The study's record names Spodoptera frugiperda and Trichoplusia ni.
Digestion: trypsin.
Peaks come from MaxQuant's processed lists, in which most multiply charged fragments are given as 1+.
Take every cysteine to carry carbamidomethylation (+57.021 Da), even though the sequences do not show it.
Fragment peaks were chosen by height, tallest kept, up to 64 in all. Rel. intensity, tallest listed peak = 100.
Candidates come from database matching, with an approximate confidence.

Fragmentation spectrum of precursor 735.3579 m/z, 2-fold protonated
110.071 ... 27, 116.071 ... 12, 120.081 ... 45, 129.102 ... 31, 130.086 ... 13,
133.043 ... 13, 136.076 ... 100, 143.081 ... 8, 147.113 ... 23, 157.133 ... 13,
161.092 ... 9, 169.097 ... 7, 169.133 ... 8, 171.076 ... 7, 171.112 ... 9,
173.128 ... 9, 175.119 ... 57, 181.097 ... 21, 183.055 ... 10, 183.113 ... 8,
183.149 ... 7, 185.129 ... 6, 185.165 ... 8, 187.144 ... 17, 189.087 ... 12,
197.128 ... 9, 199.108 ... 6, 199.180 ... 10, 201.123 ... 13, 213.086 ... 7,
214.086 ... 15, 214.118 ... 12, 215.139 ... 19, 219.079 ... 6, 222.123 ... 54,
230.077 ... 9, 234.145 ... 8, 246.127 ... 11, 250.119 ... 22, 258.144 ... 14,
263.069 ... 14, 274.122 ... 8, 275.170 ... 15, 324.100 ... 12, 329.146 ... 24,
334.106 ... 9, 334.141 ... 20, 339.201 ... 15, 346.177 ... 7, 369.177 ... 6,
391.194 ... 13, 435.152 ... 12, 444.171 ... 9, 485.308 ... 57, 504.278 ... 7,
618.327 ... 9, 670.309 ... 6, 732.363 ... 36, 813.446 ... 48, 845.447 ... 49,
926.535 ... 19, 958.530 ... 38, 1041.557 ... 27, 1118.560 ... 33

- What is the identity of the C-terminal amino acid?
  It is arginine (R).

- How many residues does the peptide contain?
  The peptide has 12 residues.

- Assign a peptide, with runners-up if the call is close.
  - STYCLLNNLTDR 99%

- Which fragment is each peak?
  [(136.076, "immonium Y"), (175.119, "y1"), (845.447, "y7"), (958.530, "y8"), (732.363, "y6"), (1118.560, "y9"), (334.141, "b3-H2O"), (133.043, "immonium C(cam)"), (391.194, "y3"), (189.087, "b2"), (161.092, "a2"), (171.076, "b2-H2O"), (504.278, "y4")]

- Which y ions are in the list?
  y1, y3, y4, y6, y7, y8 and y9.

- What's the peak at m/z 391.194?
  The ion at m/z 391.194 is y3, corresponding to the last 3 residues (TDR), charge 1+.